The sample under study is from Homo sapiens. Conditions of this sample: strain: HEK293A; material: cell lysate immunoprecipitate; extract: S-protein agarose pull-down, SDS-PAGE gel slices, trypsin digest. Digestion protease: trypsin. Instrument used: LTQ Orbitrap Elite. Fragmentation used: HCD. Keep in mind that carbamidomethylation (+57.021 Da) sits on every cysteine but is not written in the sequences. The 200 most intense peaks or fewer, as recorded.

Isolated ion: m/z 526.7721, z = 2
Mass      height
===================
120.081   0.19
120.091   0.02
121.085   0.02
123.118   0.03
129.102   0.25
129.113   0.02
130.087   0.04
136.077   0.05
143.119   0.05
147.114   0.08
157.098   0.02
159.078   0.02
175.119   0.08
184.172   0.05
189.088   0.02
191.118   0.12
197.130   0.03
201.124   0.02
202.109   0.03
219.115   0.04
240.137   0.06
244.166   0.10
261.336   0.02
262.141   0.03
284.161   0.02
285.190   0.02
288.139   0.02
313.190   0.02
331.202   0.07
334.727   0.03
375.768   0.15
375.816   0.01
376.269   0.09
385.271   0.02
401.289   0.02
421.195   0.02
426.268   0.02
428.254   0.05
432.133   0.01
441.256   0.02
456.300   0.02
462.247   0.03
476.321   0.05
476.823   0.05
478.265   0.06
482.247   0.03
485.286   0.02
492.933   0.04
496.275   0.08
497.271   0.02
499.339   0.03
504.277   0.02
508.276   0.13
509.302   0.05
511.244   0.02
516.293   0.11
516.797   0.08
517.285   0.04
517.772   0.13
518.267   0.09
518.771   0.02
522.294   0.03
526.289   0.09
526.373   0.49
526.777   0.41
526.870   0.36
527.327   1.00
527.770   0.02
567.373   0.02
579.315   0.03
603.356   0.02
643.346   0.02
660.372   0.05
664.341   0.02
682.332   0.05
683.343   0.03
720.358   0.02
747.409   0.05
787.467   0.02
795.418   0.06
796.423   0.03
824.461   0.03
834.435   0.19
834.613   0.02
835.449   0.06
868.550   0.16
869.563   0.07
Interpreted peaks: 175.119 y1, 401.289 y3, 603.356 y5, 660.372 y6, 747.409 y7, 834.435 y8, 219.115 b2, 643.346 y6-17, 482.247 y9-18(2+), 288.139 b3-18, 191.118 a2, 517.772 precursor-18(2+), 518.267 precursor-17(2+), 526.777 precursor(2+), 120.081 imm(F), 129.113 imm(R), 121.085 imm(F) 13C, 518.771 precursor-17(2+) 13C
Leading candidate: AFSSGSDLIR (confidence 0.99)
Modified residues: none; Mass error: -0.2 ppm; Matched intensity: 24%; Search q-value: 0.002; Measured neutral mass: 1051.530 Da; Stretches of unproven order: A1-F2, S6-D7